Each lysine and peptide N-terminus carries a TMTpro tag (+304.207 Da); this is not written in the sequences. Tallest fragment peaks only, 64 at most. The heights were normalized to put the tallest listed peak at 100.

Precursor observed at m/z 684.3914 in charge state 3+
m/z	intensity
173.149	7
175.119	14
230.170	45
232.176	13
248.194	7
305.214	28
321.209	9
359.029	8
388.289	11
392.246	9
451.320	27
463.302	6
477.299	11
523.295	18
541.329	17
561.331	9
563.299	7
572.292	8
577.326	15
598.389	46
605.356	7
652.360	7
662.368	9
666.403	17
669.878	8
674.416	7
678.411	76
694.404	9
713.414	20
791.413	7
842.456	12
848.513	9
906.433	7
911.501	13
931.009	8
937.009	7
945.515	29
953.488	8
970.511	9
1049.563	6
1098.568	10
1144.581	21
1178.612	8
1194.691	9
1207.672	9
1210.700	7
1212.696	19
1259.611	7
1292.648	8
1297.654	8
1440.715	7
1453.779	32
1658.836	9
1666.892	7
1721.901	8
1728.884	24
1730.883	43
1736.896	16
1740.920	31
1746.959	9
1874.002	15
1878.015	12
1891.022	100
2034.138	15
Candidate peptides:
* SKEQQEDFK - near certain
Elemental formula: C72[13C]21H150N16[15N]6O28; Theoretical neutral mass: 2050.1517 Da; Precursor error: +0.3 ppm; Backbone bonds with an ion: 7 of 8; Protein's organism: Mus musculus; Observed mass: 2050.152 Da; Residues whose order the peaks leave open: K2-E3
Peak identities:
173.149	7	?
175.119	14	?
230.170	45	?
232.176	13	?
248.194	7	?
305.214	28	cleaved tag
321.209	9	?
359.029	8	?
388.289	11	?
392.246	9	b1
451.320	27	y1
463.302	6	?
477.299	11	b3++
523.295	18	?
541.329	17	b4++
561.331	9	?
563.299	7	?
572.292	8	?
577.326	15	?
598.389	46	y2
605.356	7	b5++
652.360	7	?
662.368	9	?
666.403	17	?
669.878	8	b6++
674.416	7	?
678.411	76	?
694.404	9	?
713.414	20	y3
791.413	7	?
842.456	12	y4
848.513	9	?
906.433	7	?
911.501	13	?
931.009	8	?
937.009	7	?
945.515	29	?
953.488	8	y5-NH3
970.511	9	y5
1049.563	6	?
1098.568	10	y6
1144.581	21	?
1178.612	8	?
1194.691	9	?
1207.672	9	?
1210.700	7	?
1212.696	19	?
1259.611	7	?
1292.648	8	?
1297.654	8	?
1440.715	7	?
1453.779	32	b7
1658.836	9	?
1666.892	7	?
1721.901	8	?
1728.884	24	?
1730.883	43	?
1736.896	16	?
1740.920	31	?
1746.959	9	?
1874.002	15	?
1878.015	12	?
1891.022	100	?
2034.138	15	?

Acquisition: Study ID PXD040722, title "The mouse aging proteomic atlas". The sample is from Mus musculus. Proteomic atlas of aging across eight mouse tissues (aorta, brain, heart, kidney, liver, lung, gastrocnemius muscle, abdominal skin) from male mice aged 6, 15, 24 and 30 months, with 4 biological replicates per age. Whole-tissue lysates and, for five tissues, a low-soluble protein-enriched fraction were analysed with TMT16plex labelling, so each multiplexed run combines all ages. Recorded for this sample: strain: C57BL/6J; genotype: wild type; mixed in run: ages 6, 15, 24 and 30 months. For digestion, trypsin was used. Which instrument? Orbitrap Fusion Lumos.